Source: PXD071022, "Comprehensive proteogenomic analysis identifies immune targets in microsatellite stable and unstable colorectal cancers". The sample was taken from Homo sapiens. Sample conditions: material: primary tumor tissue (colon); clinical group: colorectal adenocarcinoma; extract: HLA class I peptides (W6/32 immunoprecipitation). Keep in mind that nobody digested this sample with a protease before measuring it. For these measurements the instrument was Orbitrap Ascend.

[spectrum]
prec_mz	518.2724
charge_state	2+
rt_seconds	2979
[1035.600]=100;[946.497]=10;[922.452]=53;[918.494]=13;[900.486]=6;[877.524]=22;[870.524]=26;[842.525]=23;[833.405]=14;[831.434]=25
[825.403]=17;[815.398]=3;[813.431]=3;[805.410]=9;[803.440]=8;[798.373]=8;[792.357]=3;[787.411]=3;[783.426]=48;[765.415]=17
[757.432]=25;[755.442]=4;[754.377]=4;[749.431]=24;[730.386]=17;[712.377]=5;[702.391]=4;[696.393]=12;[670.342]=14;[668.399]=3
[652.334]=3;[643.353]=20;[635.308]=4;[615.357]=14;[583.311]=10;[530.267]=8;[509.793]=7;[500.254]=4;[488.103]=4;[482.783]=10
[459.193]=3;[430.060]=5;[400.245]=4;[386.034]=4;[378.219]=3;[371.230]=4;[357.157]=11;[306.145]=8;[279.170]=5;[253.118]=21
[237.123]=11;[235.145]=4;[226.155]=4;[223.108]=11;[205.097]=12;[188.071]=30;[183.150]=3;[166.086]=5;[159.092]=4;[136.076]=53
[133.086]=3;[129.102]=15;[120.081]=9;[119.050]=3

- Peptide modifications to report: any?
  Negative.

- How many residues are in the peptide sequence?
  It contains 9 residues.

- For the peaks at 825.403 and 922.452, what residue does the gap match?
  The distance between the peaks is 97.049, which fits the residue mass of proline (P), 97.053.

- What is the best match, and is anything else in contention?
  #1 LPKEDISYA (firm)

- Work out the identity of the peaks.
  - y2+, 253.118
- y7+, 825.403
- y8+, 922.452
- b5+, 583.311
- b6+, 696.393
- b7+, 783.426
- b8+, 946.497
- b7-H2O+, 765.415
- a2+, 183.150
- a6+, 668.399
- a8+, 918.494
- internal-PKEDIS, 670.342
- imm Y, 136.076

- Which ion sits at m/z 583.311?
  mz=583.311; ion=b5+; description=the first 5 residues (LPKED), charge 1+

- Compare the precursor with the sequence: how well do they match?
  Compared with the calculated m/z (518.2715), the error amounts to +1.8 ppm.